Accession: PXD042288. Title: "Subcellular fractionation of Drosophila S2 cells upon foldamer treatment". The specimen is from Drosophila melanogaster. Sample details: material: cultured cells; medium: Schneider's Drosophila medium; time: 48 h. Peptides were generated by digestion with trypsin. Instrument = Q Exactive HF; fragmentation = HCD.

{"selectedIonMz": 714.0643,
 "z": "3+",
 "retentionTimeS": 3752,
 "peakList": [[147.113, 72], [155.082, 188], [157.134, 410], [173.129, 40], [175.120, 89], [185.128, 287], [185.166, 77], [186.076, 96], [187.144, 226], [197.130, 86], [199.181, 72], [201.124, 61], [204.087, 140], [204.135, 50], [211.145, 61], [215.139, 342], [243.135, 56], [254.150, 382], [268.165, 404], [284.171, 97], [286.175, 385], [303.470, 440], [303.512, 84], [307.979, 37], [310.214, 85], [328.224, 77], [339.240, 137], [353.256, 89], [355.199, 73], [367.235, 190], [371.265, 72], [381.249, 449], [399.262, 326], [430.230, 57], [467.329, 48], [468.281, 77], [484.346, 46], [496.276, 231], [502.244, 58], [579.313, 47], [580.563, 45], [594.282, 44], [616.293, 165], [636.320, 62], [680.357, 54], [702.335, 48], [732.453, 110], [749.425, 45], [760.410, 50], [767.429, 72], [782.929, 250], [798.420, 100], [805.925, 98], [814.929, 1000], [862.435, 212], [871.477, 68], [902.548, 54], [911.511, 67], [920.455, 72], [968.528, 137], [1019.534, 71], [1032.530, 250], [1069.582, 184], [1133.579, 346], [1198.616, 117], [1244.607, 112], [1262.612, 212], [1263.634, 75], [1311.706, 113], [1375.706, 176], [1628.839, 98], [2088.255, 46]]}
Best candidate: AITLIPGVLETGLFVNM(+15.99)AHK
Certainty: 99%
Mods: oxidation on M17
Formula: C98H162N24O27S
Calculated mass: 2139.1762 Da
Bonds covered: 13 of 19
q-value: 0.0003
Fragment assignments: {"y1": 147.113, "internal-PG": 155.082, "a2": 157.134, "b2": 185.128, "internal-IT-CO": 187.144, "internal-IT-H2O": 197.130, "internal-IP": 211.145, "internal-IT": 215.139, "internal-LE": 243.135, "internal-PGV": 254.150, "b3-H2O": 268.165, "y2": 284.171, "b3": 286.175, "internal-ITL-H2O": 310.214, "internal-ITL": 328.224, "internal-IPGV": 367.235, "a4": 371.265, "b4-H2O": 381.249, "b4": 399.262, "internal-PGVLE": 496.276, "y4": 502.244, "y5": 616.293, "y15-CH4SO++": 782.929, "y15-H2O++": 805.925, "y15++": 814.929, "y7": 862.435, "y16++": 871.477, "y8-CH4SO": 911.511, "y9-CH4SO": 968.528, "y9": 1032.530, "y10-CH4SO": 1069.582, "y10": 1133.579, "y11-CH4SO": 1198.616, "y11-H2O": 1244.607, "y11": 1262.612, "y12-CH4SO": 1311.706, "y12": 1375.706, "y15": 1628.839}